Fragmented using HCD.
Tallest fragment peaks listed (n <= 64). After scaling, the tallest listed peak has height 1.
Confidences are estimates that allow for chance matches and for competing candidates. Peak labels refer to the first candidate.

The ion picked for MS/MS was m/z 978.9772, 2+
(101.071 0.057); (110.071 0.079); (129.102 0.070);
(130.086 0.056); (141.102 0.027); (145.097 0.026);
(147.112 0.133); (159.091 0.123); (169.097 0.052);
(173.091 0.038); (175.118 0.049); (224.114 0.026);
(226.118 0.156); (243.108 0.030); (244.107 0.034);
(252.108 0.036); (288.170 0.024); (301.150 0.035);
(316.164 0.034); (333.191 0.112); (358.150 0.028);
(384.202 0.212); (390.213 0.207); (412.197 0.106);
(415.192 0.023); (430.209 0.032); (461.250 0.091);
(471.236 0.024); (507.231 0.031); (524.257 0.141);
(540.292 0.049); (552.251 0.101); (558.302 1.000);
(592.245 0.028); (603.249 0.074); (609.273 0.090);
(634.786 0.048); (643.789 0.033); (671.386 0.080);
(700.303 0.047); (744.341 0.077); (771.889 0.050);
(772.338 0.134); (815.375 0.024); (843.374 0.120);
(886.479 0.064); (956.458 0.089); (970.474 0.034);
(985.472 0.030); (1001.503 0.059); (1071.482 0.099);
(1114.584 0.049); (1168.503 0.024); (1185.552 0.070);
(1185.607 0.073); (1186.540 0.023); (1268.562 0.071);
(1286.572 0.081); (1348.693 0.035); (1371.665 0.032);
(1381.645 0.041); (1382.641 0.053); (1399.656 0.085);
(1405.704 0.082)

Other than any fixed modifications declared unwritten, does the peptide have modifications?
Modifications to report: none.

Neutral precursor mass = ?
Applying (m/z − 1.00728) × 2 yields 1955.940 Da.

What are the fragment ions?
mz,ion
147.112,y1
333.191,y2
390.213,y3
461.250,y4
558.302,y5
671.386,y6
886.479,y8
1001.503,y9
1114.584,y10
1348.693,y12
1405.704,y13
771.889,y14 2+
173.091,b2
301.150,b3
415.192,b4
552.251,b5
609.273,b6
772.338,b7
843.374,b8
956.458,b9
1071.482,b10
1286.572,b12
643.789,b12 2+
1399.656,b13
129.102,y1-H2O
130.086,y1-NH3
316.164,y2-NH3
592.245,b6-NH3
1168.503,b11-NH3
1268.562,b12-H2O
634.786,b12-H2O 2+
1381.645,b13-H2O
1382.641,b13-NH3
145.097,a2
524.257,a5
744.341,a7
815.375,a8
1371.665,a13
970.474,parent-NH3 2+
141.102,internal PA-CO
169.097,internal PA
224.114,internal NH-CO
226.118,internal PAG
243.108,internal QN
244.107,internal GW
252.108,internal NH
358.150,internal HGY
412.197,internal PAGW
101.071,immonium Q
110.071,immonium H
159.091,immonium W

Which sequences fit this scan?
TAQNHGYALDNTLPAGWK, 99%